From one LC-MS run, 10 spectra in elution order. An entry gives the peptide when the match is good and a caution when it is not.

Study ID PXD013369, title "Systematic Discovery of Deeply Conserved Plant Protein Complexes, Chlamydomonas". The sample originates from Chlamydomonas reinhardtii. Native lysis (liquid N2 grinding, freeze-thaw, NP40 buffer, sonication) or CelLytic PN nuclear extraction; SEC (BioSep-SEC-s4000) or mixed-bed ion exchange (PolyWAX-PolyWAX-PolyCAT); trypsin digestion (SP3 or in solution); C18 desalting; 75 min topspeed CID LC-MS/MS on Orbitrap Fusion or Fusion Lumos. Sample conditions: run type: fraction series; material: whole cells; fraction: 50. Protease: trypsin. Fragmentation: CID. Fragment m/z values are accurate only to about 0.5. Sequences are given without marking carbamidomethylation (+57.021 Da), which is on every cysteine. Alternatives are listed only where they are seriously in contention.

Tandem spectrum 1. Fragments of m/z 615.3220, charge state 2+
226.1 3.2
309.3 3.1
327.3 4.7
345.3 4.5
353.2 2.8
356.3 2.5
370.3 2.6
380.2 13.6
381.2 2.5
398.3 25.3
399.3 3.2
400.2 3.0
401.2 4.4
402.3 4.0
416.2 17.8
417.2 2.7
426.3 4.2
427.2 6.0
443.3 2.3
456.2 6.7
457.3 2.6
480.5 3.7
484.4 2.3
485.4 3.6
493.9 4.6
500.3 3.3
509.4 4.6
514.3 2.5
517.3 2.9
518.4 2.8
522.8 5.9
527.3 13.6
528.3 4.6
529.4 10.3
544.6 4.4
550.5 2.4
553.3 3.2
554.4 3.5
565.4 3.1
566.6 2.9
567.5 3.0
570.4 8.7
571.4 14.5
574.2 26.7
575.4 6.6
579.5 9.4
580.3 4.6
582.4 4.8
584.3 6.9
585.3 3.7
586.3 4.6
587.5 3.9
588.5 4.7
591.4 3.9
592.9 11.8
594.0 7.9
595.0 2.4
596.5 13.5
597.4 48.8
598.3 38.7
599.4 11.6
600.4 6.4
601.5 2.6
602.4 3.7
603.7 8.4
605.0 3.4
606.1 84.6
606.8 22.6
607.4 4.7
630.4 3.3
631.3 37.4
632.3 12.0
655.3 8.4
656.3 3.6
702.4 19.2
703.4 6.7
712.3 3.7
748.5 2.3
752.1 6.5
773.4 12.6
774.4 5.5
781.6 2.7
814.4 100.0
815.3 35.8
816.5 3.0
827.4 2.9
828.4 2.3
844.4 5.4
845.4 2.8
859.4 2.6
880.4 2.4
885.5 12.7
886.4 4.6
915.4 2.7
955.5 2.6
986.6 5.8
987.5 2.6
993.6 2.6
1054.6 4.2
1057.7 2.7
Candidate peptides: {"ALEAAAAGGDGAVR as its M+1 isotope": "almost certain"}
Measured neutral mass: 1228.629 Da (M+1 peak)
Assignments:
327.3	y3-H2O
345.3	y3
456.2	b5
457.3	b5 M+1
500.3	y5-NH3
517.3	y5
527.3	b6
528.3	b6 M+1
570.4	y13-H2O(2+) or a7
574.2	y6
579.5	y13(2+)
606.1	precursor-H2O(2+)
606.8	precursor-NH3(2+)
631.3	y7
632.3	y7 M+1
655.3	b8
656.3	b8 M+1
702.4	y8
703.4	y8 M+1
712.3	b9
773.4	y9
774.4	y9 M+1
844.4	y10
845.4	y10 M+1
915.4	y11
955.5	b12
1054.6	b13

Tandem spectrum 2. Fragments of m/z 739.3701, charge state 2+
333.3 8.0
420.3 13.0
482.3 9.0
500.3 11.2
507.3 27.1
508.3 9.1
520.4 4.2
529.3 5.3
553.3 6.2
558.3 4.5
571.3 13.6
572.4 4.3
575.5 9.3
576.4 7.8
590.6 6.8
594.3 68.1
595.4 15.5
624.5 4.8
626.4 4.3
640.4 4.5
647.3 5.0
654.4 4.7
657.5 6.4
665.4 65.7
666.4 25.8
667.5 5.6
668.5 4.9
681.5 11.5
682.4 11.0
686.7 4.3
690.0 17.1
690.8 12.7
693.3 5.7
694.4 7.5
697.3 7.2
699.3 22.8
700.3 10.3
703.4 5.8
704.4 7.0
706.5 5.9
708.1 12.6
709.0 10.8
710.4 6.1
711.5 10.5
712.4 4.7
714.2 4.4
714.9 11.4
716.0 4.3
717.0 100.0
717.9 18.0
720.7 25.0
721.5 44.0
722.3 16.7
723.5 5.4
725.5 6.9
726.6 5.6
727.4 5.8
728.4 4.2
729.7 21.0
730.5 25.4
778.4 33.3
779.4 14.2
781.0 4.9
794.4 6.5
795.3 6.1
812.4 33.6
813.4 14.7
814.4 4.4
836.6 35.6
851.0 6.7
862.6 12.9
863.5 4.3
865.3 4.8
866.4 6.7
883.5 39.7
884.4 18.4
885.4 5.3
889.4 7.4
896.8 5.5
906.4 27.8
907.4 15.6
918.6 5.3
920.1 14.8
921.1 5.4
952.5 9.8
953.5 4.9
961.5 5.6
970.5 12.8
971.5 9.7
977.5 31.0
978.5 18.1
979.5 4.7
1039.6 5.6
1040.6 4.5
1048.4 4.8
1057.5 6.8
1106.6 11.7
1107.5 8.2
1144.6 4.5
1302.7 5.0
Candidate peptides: {"LADAEAQLASSSSAR as its M+1 isotope": "almost certain"}
Measured neutral mass: 1476.726 Da (M+1 peak)
Assignments:
420.3	y4
482.3	b5-H2O
500.3	b5
507.3	y5
508.3	y5 M+1
553.3	b6-H2O
571.3	b6
572.4	b6 M+1
594.3	y6
595.4	y6 M+1
647.3	y7-H2O
665.4	y7
666.4	y7 M+1
699.3	b7
700.3	b7 M+1
729.7	precursor-H2O(2+)
778.4	y8
779.4	y8 M+1
794.4	b8-H2O
812.4	b8
813.4	b8 M+1
866.4	b9-NH3
883.5	b9
884.4	b9 M+1
889.4	y9-NH3
906.4	y9
907.4	y9 M+1
952.5	b10-H2O
970.5	b10
971.5	b10 M+1
977.5	y10
978.5	y10 M+1
1039.6	b11-H2O
1057.5	b11
1106.6	y11
1107.5	y11 M+1
1144.6	b12
1302.7	b14

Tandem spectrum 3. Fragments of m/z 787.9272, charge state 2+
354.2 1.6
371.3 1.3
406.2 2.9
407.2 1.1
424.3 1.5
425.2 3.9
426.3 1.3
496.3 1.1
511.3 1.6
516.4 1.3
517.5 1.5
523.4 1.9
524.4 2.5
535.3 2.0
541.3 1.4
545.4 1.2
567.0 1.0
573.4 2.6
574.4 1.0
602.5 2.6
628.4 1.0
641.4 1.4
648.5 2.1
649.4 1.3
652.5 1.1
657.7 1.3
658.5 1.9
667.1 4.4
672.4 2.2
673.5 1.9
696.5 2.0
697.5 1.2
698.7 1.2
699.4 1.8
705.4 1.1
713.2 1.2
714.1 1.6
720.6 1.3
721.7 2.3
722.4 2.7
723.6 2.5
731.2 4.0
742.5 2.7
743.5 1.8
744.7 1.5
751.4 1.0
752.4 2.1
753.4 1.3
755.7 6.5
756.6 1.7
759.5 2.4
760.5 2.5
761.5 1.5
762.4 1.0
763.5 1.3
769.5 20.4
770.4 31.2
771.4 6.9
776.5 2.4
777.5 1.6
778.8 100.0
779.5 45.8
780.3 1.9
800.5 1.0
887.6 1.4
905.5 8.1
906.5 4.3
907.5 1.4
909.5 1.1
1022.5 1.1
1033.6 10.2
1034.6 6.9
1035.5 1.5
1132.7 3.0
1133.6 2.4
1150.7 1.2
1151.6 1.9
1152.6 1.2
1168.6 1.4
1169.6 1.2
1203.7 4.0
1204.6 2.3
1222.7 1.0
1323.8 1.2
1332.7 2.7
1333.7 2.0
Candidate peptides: {"QLEAVKEQLEATSK as its M+1 isotope": "almost certain"}
Measured neutral mass: 1573.840 Da (M+1 peak)
Assignments:
406.2	y4
407.2	y4 M+1
425.2	b4-NH3
426.3	b4-NH3 M+1
524.4	b5-NH3
535.3	y5
602.5	y11(2+)
648.5	y6
667.1	y12(2+)
776.5	y7
778.8	precursor-H2O(2+)
905.5	y8
906.5	y8 M+1
1033.6	y9
1034.6	y9 M+1
1132.7	y10
1133.6	y10 M+1
1203.7	y11
1204.6	y11 M+1
1332.7	y12
1333.7	y12 M+1

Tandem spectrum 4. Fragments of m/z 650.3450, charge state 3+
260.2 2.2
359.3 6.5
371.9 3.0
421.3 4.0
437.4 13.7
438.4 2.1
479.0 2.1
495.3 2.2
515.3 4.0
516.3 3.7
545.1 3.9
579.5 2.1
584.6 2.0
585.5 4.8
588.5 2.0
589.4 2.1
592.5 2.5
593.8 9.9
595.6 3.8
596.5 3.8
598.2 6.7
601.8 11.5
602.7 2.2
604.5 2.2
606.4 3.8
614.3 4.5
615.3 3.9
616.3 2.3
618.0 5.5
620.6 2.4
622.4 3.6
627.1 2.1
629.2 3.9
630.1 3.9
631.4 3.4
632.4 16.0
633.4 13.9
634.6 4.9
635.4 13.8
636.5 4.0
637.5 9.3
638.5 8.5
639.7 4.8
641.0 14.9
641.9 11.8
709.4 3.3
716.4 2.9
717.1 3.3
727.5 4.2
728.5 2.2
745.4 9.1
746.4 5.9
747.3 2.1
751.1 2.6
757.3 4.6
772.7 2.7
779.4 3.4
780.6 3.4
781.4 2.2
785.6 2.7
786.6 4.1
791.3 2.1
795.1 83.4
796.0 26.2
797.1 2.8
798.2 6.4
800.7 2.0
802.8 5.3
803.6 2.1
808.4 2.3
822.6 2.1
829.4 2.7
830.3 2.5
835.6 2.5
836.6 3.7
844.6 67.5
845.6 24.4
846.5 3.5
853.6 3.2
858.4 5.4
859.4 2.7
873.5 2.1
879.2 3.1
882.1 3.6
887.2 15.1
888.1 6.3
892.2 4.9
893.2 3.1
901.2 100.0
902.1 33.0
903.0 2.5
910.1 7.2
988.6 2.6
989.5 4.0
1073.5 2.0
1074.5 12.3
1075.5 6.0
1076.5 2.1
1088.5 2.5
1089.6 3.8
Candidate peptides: {"TREESAALTDSVRGDVIK as its M+2 isotope": "almost certain"}
Measured neutral mass: 1948.013 Da (M+2 peak)
Assignments:
260.2	y2
437.4	y8(2+)
601.8	y11(2+)
637.5	y12(2+)
745.4	b7
795.1	b15(2+)
844.6	b16(2+)
858.4	b8
859.4	b8 M+1
873.5	y8
901.2	b17(2+)
988.6	y9
1074.5	b10
1075.5	b10 M+1
1089.6	y10

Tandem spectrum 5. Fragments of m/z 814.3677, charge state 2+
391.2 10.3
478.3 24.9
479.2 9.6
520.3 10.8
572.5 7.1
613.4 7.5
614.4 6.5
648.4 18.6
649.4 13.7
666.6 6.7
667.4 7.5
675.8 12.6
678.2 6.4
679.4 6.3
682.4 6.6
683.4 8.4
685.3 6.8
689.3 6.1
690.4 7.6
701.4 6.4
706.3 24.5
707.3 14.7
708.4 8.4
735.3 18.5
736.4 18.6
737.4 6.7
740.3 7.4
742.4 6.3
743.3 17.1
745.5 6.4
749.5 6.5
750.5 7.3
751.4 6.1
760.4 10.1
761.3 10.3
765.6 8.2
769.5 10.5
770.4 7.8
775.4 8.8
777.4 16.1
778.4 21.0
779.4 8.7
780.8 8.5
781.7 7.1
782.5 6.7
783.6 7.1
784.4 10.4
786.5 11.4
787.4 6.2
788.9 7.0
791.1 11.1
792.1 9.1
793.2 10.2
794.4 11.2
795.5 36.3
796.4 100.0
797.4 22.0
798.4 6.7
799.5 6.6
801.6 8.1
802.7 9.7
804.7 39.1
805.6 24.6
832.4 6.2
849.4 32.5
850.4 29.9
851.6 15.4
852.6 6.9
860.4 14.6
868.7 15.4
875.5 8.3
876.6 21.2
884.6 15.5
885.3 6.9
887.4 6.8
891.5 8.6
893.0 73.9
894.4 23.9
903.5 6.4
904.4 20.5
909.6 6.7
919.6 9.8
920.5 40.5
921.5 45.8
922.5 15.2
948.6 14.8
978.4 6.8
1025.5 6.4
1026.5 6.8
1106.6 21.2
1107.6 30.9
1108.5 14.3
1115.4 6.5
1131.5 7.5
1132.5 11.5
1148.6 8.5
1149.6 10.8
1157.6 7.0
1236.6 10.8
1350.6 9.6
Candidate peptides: {"FENEWANSGLSSER as its M+2 isotope": "more likely than not", "FEN(deam)EWANSGLSSER as its M+1 isotope": "less likely", "FENEWAN(deam)SGLSSER as its M+1 isotope": "less likely"}
Measured neutral mass: 1626.721 Da (M+2 peak)
Assignments for the first candidate:
391.2	y3 or b3
478.3	y4
479.2	y4 M+1
520.3	b4
648.4	y6
689.3	b5-NH3
706.3	b5
707.3	b5 M+1
735.3	y7
749.5	a6
760.4	b6-NH3
777.4	b6
804.7	precursor-H2O(2+)
832.4	y8-NH3
849.4	y8
891.5	b7
903.5	y9-NH3
920.5	y9
978.4	b8
1106.6	y10
1131.5	b10-NH3
1148.6	b10

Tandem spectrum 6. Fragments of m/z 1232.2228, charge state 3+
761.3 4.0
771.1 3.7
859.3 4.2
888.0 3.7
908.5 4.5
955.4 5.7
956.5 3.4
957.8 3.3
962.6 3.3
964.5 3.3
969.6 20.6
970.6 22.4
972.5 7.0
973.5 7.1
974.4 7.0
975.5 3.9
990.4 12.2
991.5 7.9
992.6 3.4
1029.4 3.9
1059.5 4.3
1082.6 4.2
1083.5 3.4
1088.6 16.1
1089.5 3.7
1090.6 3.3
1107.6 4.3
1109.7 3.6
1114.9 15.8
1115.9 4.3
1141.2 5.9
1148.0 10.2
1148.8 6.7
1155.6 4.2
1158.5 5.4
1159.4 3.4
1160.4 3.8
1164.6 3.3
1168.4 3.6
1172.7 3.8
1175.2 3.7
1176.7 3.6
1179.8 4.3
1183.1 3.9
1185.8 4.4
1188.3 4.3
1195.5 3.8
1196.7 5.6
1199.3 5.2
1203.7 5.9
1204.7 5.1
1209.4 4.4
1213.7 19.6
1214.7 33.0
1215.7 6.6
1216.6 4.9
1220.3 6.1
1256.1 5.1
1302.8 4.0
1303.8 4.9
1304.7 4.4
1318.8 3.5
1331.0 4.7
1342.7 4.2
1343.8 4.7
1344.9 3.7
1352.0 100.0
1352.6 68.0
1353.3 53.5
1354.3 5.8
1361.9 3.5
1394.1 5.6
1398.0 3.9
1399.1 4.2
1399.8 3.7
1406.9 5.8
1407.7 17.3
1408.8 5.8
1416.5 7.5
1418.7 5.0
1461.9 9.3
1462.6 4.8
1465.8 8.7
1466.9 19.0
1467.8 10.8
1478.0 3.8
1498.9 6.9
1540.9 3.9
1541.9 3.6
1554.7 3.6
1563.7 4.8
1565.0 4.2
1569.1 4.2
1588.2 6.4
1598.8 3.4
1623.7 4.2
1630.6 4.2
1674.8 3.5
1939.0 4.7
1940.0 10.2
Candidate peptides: {"MAWENETQPPTLPYEICN(deam)NVCDGIESVPYHK as its M+2 isotope": "less likely", "MAWENETQPPTLPYEICNN(deam)VCDGIESVPYHK as its M+2 isotope": "less likely"}
Measured neutral mass: 3693.647 Da (M+2 peak)
Assignments for the first candidate:
761.3	b6
990.4	b8
991.5	b8 M+1
1029.4	y9
1088.6	b18(2+)
1148.0	y19(2+)
1303.8	y22(2+)
1352.0	y23(2+) or b23-H2O(2+)
1466.9	y25(2+)
1588.2	y27(2+)

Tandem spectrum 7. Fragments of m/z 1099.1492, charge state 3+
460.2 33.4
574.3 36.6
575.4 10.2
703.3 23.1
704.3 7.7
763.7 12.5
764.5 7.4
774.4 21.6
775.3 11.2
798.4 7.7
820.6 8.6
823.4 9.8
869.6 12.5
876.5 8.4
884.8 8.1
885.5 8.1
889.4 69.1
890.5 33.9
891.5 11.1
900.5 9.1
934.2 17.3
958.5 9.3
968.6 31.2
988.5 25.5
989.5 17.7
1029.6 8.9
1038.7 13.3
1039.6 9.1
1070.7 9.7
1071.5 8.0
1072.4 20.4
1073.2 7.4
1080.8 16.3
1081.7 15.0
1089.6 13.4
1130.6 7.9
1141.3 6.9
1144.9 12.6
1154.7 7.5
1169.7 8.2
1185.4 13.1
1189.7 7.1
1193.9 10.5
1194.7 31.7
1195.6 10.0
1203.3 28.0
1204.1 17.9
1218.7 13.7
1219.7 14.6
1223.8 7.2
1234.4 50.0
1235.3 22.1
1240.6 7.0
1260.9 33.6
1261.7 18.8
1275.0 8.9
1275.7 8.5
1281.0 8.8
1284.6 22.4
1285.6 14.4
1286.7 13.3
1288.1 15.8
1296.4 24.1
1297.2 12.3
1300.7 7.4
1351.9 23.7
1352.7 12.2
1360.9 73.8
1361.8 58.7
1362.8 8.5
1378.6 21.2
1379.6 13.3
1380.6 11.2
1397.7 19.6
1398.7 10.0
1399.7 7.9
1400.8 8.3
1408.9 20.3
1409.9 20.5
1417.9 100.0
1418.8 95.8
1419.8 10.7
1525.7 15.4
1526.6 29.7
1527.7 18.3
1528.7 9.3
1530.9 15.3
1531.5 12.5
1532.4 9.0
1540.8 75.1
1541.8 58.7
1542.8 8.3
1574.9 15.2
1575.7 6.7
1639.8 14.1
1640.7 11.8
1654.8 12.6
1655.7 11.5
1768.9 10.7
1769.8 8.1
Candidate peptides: {"GFTGDDDGKEYVLEIEFCETVDAENPESK as its M+2 isotope": "almost certain"}
Measured neutral mass: 3294.426 Da (M+2 peak)
Assignments:
460.2	y4
574.3	y5
575.4	y5 M+1
703.3	y6
704.3	y6 M+1
774.4	y7
775.3	y7 M+1
820.6	b15(2+)
884.8	b16(2+) or y15(2+)
889.4	y8
890.5	y8 M+1
958.5	b17(2+)
988.5	y9
989.5	y9 M+1
1029.6	b18-H2O(2+)
1038.7	b18(2+)
1089.6	y10
1185.4	b11
1203.3	b21(2+)
1260.9	b22(2+)
1284.6	b12 or y22-H2O(2+)
1296.4	b23(2+)
1360.9	b24(2+)
1378.6	y12
1397.7	b13
1398.7	b13 M+1
1408.9	y24(2+) or b25-H2O(2+)
1417.9	b25(2+)
1525.7	y13
1526.6	b14
1527.7	b14 M+1
1530.9	b27(2+)
1639.8	b15
1640.7	b15 M+1
1654.8	y14
1655.7	y14 M+1
1768.9	b16
1769.8	b16 M+1

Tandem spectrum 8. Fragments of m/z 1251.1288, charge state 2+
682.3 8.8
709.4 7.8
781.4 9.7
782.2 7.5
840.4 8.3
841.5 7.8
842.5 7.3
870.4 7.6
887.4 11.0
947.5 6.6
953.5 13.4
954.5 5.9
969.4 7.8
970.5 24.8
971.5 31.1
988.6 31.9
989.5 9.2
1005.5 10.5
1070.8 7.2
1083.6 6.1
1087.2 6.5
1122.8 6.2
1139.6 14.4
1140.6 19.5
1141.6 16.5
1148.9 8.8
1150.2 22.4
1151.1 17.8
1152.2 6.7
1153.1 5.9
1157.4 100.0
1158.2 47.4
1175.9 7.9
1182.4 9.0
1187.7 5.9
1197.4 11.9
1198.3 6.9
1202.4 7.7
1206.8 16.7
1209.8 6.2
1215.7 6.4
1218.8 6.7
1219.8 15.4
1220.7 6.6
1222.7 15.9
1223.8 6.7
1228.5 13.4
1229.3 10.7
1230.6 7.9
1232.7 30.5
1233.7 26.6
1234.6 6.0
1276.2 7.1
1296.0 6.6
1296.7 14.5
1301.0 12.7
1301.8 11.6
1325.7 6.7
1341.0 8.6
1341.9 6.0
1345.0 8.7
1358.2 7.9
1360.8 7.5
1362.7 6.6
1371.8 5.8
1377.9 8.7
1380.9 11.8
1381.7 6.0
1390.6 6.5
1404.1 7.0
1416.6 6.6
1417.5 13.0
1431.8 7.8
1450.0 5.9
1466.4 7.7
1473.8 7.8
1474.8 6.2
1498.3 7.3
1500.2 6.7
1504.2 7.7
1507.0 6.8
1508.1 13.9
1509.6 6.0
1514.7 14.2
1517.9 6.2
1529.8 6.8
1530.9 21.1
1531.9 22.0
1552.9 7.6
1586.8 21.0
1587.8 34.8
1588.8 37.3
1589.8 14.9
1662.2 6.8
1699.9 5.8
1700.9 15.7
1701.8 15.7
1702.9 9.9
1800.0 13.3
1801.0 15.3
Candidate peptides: {"SVPGEMVVIGGGYIGLEMGSVYQ(deam)R as its M+2 isotope": "highly likely"}
Measured neutral mass: 2500.243 Da (M+2 peak)
Assignments:
682.3	b7-H2O
781.4	b8-H2O
841.5	y7
953.5	y8-NH3
954.5	y8-NH3 M+1
970.5	y8
1140.6	y10
1141.6	y10 M+1
1157.4	y22(2+)
1206.8	y23(2+)
1473.8	y13
1474.8	y13 M+1
1529.8	b16
1530.9	y14
1531.9	y14 M+1
1587.8	y15
1588.8	y15 M+1
1700.9	y16
1701.8	y16 M+1
1800.0	y17
1801.0	y17 M+1

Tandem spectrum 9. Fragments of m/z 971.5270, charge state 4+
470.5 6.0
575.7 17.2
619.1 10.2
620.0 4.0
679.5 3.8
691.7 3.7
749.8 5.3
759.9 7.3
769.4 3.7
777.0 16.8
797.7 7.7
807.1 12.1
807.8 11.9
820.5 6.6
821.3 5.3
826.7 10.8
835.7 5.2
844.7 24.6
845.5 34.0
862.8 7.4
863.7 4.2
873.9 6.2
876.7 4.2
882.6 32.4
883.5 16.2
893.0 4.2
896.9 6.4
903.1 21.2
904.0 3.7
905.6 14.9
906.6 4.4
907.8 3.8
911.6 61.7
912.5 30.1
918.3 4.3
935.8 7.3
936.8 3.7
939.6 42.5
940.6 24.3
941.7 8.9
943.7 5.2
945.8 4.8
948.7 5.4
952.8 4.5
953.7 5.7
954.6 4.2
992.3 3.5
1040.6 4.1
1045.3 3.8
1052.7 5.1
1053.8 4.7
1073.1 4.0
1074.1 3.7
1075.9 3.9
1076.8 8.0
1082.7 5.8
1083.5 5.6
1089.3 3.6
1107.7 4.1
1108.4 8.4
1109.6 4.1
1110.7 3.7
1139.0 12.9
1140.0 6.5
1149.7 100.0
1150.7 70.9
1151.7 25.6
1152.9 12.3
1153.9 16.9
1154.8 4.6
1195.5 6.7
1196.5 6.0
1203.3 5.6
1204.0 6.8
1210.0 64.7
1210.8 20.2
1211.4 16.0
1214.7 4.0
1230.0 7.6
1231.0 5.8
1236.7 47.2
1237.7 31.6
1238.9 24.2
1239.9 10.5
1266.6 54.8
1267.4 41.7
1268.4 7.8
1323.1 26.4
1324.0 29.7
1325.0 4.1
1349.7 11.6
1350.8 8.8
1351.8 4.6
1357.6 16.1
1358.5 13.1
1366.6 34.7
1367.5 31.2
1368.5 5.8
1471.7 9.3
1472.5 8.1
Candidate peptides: {"AAIPALVLLTPHLSHSPDVPDCLLLSPLPYFEDIR as its M+3 isotope": "highly likely"}
Measured neutral mass: 3882.079 Da (M+3 peak)
Assignments:
575.7	y9(2+)
619.1	y10(2+)
679.5	y5
807.1	b23(3+)
844.7	b9-H2O or b24(3+)
862.8	b9
863.7	b9 M+1
882.6	b25(3+)
911.6	b26(3+)
939.6	y7
940.6	y7 M+1
1052.7	y8
1149.7	y9
1150.7	y9 M+1
1210.0	b23(2+)
1236.7	y10
1237.7	y10 M+1
1266.6	b24(2+)
1323.1	b25(2+)
1349.7	y11
1350.8	y11 M+1
1357.6	b26-H2O(2+)
1366.6	b26(2+)
1471.7	b28(2+)

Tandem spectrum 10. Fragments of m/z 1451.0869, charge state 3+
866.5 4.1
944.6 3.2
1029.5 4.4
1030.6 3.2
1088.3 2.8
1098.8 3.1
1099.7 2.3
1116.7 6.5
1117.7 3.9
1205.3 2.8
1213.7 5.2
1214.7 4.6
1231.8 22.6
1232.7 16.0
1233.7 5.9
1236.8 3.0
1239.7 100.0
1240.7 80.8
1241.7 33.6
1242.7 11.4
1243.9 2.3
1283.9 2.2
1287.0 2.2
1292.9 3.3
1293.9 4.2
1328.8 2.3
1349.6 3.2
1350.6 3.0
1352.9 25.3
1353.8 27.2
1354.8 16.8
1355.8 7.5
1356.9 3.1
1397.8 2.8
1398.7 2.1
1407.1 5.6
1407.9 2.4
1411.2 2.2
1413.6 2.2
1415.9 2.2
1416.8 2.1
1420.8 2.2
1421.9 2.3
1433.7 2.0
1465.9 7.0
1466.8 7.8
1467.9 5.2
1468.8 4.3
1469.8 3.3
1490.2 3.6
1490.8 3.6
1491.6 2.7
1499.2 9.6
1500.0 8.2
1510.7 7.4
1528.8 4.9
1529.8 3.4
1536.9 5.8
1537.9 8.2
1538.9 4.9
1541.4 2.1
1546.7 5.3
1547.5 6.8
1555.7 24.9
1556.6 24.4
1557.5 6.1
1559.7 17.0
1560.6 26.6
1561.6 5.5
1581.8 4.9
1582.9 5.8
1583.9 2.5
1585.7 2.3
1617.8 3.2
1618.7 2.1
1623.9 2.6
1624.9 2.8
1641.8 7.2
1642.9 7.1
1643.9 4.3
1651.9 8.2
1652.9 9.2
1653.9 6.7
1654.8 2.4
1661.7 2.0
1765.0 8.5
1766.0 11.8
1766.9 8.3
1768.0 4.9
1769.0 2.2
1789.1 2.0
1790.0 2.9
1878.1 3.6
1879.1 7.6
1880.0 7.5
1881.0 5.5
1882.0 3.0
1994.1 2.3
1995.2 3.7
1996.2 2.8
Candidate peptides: {"EKTTIETEALDPSLIFEQEPAQ(deam)ILDALLPLYMSSCLLR as its M+2 isotope": "about even", "EKTTIETEALDPSLIFEQ(deam)EPAQILDALLPLYMSSCLLR as its M+2 isotope": "about even", "EKTTIETEALDPSLIFEQEPAQILDALLPLYMSSCLLR as its M+3 isotope": "less likely"}
Measured neutral mass: 4350.239 Da (M+2 peak)
Assignments for the first candidate:
866.5	y7
1029.5	y8
1030.6	y8 M+1
1116.7	b10
1117.7	b10 M+1
1213.7	b11-H2O
1231.8	b11
1232.7	b11 M+1
1239.7	y10
1240.7	y10 M+1
1328.8	b12
1352.9	y11
1415.9	b13
1416.8	b13 M+1
1465.9	y12
1466.8	y12 M+1
1499.2	b27(2+)
1528.8	b14
1529.8	b14 M+1
1536.9	y13
1555.7	b28(2+)
1559.7	y27(2+)
1623.9	b15-H2O
1641.8	b15
1642.9	b15 M+1
1651.9	y14
1765.0	y15
1789.1	b16
1878.1	y16